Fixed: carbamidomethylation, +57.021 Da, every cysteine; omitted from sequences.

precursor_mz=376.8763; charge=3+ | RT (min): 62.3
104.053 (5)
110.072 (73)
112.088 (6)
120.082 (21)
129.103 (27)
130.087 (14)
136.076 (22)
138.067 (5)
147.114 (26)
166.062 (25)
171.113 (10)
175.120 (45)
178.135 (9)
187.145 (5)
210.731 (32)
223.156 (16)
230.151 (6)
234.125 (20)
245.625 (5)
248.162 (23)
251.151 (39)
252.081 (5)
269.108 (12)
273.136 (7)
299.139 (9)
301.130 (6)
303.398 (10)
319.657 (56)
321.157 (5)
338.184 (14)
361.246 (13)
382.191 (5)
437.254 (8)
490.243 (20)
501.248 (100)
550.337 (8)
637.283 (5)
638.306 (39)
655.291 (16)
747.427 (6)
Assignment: LMHGSEIITK
Reliability: 0.95
Also possible: LHMGSEIITK (confidence 0.05)
PTMs: none | Precursor error: +5.5 ppm | Cleavages seen: 5 of 9 | Protein match: Large ribosomal subunit protein mL45 (mRpL45, Q9VCX3) | Residues: 262-271 | Neutral mass: 1127.607 Da | Residues whose order the peaks leave open: L1-H3, G4-E6
Peak annotations, taking the likeliest candidate: 104.053 -> immonium M; 110.072 -> immonium H; 129.103 -> y1-H2O; 130.087 -> y1-NH3; 147.114 -> y1; 230.151 -> y2-H2O; 248.162 -> y2; 361.246 -> y3; 382.191 -> b3; 637.283 -> b6-H2O; 655.291 -> b6; 747.427 -> y7

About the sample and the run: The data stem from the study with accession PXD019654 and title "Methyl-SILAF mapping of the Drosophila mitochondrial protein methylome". The sample derives from Drosophila melanogaster. Protein cleavage by trypsin. Spectra were acquired by HCD fragmentation.